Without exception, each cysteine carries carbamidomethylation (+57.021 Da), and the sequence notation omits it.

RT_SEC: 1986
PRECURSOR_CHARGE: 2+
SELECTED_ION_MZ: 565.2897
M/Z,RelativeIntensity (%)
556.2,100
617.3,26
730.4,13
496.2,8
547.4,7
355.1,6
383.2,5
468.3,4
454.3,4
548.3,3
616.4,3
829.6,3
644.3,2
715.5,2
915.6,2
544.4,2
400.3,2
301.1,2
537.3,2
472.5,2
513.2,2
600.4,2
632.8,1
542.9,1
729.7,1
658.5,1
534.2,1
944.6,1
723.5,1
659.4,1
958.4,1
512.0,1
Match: QGDVIYNNAK[Label:13C(6)15N(2)]
Reliability: confident, 99%
Not ruled out: n/a
Modified residues: a heavy SILAC label on K10
Molecular formula: C42[13C]6H76N12[15N]2O17
Calculated monoisotopic mass: 1128.5655 Da
Error: -0.6 ppm
Bond coverage: 4 of 9
Observed mass: 1128.565 Da
Fragment matches:
454.3 → y4
617.3 → y5
730.4 → y6
829.6 → y7
513.2 → b5
383.2 → b4-NH3
496.2 → b5-NH3
556.2 → parent-H2O++

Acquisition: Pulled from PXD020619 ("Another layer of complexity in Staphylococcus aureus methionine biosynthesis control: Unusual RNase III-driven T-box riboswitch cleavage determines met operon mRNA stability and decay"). Sampled organism(s): Staphylococcus aureus subsp. aureus str. Newman. Glass-bead lysis, TCEP reduction, iodoacetamide alkylation, tryptic in-solution digest, C18 ZipTip desalting; nanoLC (20 cm C18, 180 min acetonitrile gradient) on Orbitrap Elite/Velos Pro, full scan at 60,000 resolution, top-20 CID MS/MS in ion trap. The proteins had been digested by trypsin. Fragmentation used: CID. Expect fragment mass errors of up to 0.5 m/z.